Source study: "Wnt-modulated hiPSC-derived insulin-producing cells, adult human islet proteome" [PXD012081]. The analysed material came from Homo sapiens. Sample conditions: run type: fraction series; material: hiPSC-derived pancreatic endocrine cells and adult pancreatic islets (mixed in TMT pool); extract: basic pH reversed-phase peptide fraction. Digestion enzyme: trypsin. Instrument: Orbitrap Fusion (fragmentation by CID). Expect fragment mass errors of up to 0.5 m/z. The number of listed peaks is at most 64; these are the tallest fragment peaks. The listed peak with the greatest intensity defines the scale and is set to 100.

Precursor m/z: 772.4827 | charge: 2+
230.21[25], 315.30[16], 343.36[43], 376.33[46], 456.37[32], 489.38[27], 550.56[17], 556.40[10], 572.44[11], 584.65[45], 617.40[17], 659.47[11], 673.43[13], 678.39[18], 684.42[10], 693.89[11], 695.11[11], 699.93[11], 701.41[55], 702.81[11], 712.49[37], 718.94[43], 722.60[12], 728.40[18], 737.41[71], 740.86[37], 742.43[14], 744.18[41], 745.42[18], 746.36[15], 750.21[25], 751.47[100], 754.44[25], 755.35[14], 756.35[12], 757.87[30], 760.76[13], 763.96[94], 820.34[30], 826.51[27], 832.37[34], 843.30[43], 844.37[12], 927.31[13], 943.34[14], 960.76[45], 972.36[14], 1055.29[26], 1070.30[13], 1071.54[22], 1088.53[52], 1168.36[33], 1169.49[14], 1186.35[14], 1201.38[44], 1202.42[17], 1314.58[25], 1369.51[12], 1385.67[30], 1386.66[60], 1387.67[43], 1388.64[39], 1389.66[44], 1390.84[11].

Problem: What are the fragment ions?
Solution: y1 +K(tmt) 376.33; y2 +L 489.38; y3 +Q 617.40; y5 +NT 832.37; y6 +Q 960.76; y7 +Q 1088.53; b1 +(tmt)-L 343.36; b2 +L 456.37; b3 +Q 584.65; b4 +Q 712.49; b5 +N 826.51; y7-17 1071.54; a1 315.30; a3 556.40

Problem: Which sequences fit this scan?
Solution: (tmt)-LLQQNTQLK(tmt) (99%)

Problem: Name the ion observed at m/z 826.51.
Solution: At m/z 826.51: b5, corresponding to the first 5 residues (LLQQN), charge 1+.

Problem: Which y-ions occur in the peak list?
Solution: y1, y2, y3, y5, y6 and y7.

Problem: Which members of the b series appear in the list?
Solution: b1, b2, b3, b4 and b5.